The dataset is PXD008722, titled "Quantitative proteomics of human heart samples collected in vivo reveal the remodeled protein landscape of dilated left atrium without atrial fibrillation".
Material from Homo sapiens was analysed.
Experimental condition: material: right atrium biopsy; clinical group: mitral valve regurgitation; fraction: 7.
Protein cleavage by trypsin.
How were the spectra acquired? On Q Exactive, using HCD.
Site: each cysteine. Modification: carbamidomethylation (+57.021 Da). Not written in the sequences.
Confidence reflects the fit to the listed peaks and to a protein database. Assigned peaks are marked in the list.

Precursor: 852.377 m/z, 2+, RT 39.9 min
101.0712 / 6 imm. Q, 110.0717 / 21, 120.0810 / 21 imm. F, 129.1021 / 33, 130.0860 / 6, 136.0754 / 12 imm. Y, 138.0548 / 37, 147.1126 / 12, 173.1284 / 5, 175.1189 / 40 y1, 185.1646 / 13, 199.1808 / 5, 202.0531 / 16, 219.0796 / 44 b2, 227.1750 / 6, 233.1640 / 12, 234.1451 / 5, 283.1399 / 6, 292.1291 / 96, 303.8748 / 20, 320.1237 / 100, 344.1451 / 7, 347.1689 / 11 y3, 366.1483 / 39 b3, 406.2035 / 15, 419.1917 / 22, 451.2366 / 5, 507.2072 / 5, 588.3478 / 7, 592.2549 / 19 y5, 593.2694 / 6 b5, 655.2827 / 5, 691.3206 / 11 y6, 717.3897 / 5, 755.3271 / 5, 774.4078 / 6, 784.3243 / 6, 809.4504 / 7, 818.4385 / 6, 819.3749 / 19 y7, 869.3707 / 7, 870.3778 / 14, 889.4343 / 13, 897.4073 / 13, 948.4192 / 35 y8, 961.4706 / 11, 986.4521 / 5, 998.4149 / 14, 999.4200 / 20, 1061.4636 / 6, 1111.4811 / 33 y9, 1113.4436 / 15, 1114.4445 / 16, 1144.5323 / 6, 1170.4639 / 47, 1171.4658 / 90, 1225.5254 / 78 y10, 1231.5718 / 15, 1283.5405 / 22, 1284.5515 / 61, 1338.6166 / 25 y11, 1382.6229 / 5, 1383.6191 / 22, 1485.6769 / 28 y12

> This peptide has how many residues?
14 residues long.

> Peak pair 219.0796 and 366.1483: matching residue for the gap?
With a residue mass of 147.0684, phenylalanine (F) matches the gap of 147.0687.

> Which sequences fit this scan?
AM(ox)FINYEQVNMGDR [high]

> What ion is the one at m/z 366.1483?
The peak at m/z 366.1483 is assigned to b3, which represents the first 3 residues (AMF), charge 1+.

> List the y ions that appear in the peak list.
y1, y3, y5, y6, y7, y8, y9, y10, y11 and y12.

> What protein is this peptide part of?
Leucine carboxyl methyltransferase 1 (LCMT1, Q9UIC8), residues 223 to 236.

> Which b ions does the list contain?
b2, b3 and b5.